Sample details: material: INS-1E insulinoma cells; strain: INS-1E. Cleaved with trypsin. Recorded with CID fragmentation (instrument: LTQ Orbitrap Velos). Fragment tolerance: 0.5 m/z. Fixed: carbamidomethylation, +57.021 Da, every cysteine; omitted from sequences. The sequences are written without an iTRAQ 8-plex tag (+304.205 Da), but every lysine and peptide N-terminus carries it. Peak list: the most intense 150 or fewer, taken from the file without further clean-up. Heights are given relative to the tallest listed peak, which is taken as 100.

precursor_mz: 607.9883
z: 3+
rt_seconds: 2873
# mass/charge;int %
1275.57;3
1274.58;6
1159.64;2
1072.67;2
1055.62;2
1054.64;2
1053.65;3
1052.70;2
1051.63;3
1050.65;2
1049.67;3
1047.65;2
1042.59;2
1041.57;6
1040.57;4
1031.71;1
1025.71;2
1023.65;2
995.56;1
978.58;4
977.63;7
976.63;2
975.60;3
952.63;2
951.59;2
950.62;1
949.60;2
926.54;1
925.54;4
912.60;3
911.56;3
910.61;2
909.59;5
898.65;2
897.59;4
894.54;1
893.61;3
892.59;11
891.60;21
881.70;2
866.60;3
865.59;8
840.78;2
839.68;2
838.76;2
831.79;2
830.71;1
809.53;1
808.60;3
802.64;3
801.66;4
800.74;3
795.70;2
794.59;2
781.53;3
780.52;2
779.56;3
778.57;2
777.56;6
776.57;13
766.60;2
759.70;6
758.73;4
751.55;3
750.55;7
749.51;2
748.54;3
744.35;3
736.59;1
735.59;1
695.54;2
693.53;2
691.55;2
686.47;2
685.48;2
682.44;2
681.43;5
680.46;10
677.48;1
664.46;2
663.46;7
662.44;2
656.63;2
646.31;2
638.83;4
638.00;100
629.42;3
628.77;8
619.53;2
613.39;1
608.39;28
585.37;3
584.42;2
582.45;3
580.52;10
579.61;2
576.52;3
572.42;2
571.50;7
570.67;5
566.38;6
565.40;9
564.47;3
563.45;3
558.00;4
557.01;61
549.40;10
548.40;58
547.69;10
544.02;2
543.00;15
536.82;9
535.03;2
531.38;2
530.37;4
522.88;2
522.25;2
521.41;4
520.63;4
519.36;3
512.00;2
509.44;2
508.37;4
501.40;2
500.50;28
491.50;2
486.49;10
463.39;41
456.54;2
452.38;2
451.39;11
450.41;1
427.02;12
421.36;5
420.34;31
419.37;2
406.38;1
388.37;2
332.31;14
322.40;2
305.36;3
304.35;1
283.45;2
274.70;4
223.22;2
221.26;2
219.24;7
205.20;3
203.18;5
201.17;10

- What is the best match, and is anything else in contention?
  RSDFDFSDPK, probability 0.99

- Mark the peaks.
  y8²⁺ or b8²⁺ (638.00) | y2 or b2 (548.40) | b5²⁺ (463.39) | b3²⁺ or y3²⁺ (332.31) | y1 (451.39) | y7²⁺ or b7²⁺ (580.52) | b6²⁺ (536.82) | y4 (750.55) | y5 (897.59) | b5 (925.54) | y4 M+1 (751.55) | y1 M+1 (452.38) | y5 M+1 (898.65) | b5 M+1 (926.54)

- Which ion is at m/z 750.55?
  m/z 750.55 is assigned as y4, that is, the last 4 residues (SDPK), charge 1+.